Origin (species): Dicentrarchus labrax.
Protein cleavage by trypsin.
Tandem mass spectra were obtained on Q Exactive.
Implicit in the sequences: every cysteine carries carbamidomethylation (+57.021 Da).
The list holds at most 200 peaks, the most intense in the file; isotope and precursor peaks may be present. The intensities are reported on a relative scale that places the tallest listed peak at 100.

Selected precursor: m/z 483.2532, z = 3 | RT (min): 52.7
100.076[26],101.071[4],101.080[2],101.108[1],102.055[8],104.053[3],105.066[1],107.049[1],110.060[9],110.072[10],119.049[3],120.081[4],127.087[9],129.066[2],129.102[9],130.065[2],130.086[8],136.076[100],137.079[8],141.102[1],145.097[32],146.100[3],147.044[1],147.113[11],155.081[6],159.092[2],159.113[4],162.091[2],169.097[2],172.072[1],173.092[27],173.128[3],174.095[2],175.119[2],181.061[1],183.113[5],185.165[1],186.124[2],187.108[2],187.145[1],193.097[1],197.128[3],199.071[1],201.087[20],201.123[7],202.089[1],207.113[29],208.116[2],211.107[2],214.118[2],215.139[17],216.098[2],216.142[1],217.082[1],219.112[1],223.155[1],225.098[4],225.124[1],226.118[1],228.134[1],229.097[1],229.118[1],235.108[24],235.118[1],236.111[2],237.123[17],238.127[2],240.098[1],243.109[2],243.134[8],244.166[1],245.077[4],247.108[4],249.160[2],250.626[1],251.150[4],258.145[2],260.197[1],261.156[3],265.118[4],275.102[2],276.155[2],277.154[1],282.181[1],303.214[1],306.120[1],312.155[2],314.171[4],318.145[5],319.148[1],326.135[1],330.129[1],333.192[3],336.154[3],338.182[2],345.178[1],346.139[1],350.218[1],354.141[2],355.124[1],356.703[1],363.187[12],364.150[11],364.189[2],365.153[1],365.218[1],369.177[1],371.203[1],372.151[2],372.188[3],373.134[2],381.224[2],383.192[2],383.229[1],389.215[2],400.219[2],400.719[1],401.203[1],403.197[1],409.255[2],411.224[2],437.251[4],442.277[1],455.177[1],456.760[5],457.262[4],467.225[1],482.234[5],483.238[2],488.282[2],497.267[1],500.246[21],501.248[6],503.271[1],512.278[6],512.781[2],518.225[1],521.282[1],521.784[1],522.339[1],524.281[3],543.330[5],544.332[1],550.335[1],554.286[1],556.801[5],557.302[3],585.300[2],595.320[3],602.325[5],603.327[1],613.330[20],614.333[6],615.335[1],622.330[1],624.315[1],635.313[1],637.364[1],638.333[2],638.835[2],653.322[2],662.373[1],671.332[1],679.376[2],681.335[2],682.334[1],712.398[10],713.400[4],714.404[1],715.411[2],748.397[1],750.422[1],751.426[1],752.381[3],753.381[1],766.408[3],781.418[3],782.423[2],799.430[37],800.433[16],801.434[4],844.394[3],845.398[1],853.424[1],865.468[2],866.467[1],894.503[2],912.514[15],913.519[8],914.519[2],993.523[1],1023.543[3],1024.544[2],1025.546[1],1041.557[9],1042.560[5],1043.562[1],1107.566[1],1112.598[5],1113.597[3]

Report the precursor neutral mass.
1446.738 Da; that is (m/z − 1.00728) times 3.

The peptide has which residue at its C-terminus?
K (lysine).

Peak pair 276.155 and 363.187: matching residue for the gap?
For a gap of 87.032, the match is serine (S), with residue mass 87.032.

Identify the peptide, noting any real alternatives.
  ATYAELSVLHSEK: 0.99

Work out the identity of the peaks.
147.113  y1
276.155  y2
363.187  y3
500.246  y4
250.626  y4^2
613.330  y5
712.398  y6
356.703  y6^2
799.430  y7
400.219  y7^2
912.514  y8
456.760  y8^2
1041.557  y9
521.282  y9^2
1112.598  y10
556.801  y10^2
638.333  y11^2
173.092  b2
336.154  b3
129.102  y1-18
130.086  y1-17
258.145  y2-18
345.178  y3-18
482.234  y4-18
595.320  y5-18
781.418  y7-18
894.503  y8-18
1023.543  y9-18
512.278  y9-18^2
155.081  b2-18
318.145  b3-18
518.225  b5-18
145.097  a2
159.113  internal-SV-28
169.097  internal-SV-18
173.128  internal-LS-28
183.113  internal-LS-18
187.108  internal-SV
199.071  internal-SE-18
201.087  internal-AE
201.123  internal-LS
207.113  internal-YA-28
215.139  internal-EL-28
217.082  internal-SE
223.155  internal-LH-28
225.098  internal-HS
225.124  internal-EL-18
235.108  internal-YA
237.123  internal-TY-28
243.134  internal-EL
247.108  internal-TY-18
251.150  internal-LH
265.118  internal-TY
314.171  internal-AEL
338.182  internal-LHS
346.139  internal-YAE-18
350.218  internal-VLH
354.141  internal-HSE
364.150  internal-YAE
401.203  internal-AELS
437.251  internal-SVLH
467.225  internal-LHSE
101.108  imm(K)
102.055  imm(E)
110.072  imm(H)
136.076  imm(Y)
137.079  imm(Y) isotope
146.100  a2 isotope
174.095  b2 isotope
202.089  internal-AE isotope
208.116  internal-YA-28 isotope
216.142  internal-EL-28 isotope
236.111  internal-YA isotope
238.127  internal-TY-28 isotope
319.148  b3-18 isotope
364.189  y3 isotope
365.153  internal-YAE isotope
400.719  y7^2 isotope
457.262  y8^2 isotope
483.238  y4-18 isotope
501.248  y4 isotope
512.781  y9-18^2 isotope
521.784  y9^2 isotope
557.302  y10^2 isotope
614.333  y5 isotope
615.335  y5 2nd isotope
638.835  y11^2 isotope
713.400  y6 isotope
714.404  y6 2nd isotope
782.423  y7-18 isotope
800.433  y7 isotope
801.434  y7 2nd isotope
913.519  y8 isotope
914.519  y8 2nd isotope
1024.544  y9-18 isotope
1025.546  y9-18 2nd isotope
1042.560  y9 isotope
1043.562  y9 2nd isotope
1113.597  y10 isotope

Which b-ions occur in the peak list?
b2 and b3.

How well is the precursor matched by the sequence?
The m/z should be 483.2524 in theory, so the error is +1.6 ppm.

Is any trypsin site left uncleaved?
It has none.

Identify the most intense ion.
m/z 136.076 = imm(Y); the immonium ion of tyrosine.